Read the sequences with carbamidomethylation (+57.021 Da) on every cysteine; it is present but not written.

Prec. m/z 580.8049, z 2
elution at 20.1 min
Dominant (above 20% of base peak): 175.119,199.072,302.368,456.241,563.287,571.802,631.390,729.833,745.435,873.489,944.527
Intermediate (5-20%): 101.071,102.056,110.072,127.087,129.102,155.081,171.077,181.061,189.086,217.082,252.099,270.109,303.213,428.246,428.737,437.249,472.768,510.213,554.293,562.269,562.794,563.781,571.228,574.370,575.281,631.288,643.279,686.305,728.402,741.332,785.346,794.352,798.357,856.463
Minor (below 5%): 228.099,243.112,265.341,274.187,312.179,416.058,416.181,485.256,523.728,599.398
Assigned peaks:
y1+ +R 175.119
y2+ +K 303.213
y5+ +SAL 574.370
y6+ +G 631.390
y7+ +N 745.435
y8+ +Q 873.489
y8++ 437.249
y9+ +A 944.527
y9++ 472.768
b2+ +(+42.01)-SS 217.082
b4+ +AQ 416.181
y7-NH3+ 728.402
y8-NH3+ 856.463
y8-H2O++ 428.246
y8-NH3++ 428.737
b2-H2O+ 199.072
b3-H2O+ 270.109
a1+ 102.056
a2+ 189.086
precursor-H2O++ 571.802
immonium Q 101.071
Proposed peptides: {"(+42.01)-SSAQNGSALKR": "confident"}
Theoretical neutral mass: 1159.5945 Da
Error: +0.6 ppm
Cleavages seen: 7 of 10
From protein: Serine/threonine-protein kinase MRCK alpha (CDC42BPA, Q5VT25)
Location: 1638-1648
Protein's organism: Homo sapiens
Order not fixed by the main ion series: S1-S2, S7-L9

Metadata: The biological source of the sample is Homo sapiens. Conditions of this sample: material: cultured breast cancer cells. The digesting enzyme was trypsin. Fragmentation used: HCD.